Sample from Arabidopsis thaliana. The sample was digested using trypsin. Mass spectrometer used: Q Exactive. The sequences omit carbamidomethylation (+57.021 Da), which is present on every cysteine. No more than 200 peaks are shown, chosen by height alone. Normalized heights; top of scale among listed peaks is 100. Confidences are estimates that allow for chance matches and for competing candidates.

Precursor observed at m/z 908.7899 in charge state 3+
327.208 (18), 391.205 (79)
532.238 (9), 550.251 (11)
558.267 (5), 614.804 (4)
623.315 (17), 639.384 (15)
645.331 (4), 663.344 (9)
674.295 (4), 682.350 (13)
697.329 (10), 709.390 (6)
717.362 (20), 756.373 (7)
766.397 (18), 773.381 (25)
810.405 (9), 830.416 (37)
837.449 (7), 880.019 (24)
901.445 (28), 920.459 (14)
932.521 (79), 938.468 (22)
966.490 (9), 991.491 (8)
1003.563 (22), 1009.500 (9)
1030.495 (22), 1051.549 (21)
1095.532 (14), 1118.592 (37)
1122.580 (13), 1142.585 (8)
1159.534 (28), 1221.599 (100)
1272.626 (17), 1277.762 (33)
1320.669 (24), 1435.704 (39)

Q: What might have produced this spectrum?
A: ISYADLFQLASATAIEEAGGPDIPM(ox)K [fairly high, 90%]; ISYADLFQLASATAIEEAGGPDIP(ox)MK [very low, 10%]
Too few site-determining ions to place the modification firmly.

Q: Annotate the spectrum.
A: y(3) +PM(ox)K at 391.205, y(7) at 773.381, y(8) +G at 830.416, y(9) +A at 901.445, y(10) +E at 1030.495, y(11) +E at 1159.534, y(12) +I at 1272.626, b(5) at 550.251, b(6) +L at 663.344, b(7) +F at 810.405, b(8) +Q at 938.468, b(9) +L at 1051.549, b(10) +A at 1122.580, y(7)-CH4SO at 709.390, y(7)-NH3 at 756.373, y(9)-CH4SO at 837.449, y(10)-CH4SO at 966.490, y(11)-CH4SO at 1095.532, b(5)-H2O at 532.238, b(6)-H2O at 645.331, b(8)-H2O at 920.459, b(14)-NH3 at 1435.704

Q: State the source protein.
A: L-ascorbate peroxidase T, chloroplastic (APXT, Q42593), residues 165 to 190 (other genes whose proteins hold it: 4).

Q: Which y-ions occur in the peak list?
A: y3, y7, y8, y9, y10, y11 and y12.

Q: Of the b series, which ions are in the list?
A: b5, b6, b7, b8, b9 and b10.

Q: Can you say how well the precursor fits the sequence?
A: m/z calculated: 908.7861. Resulting error: +4.2 ppm.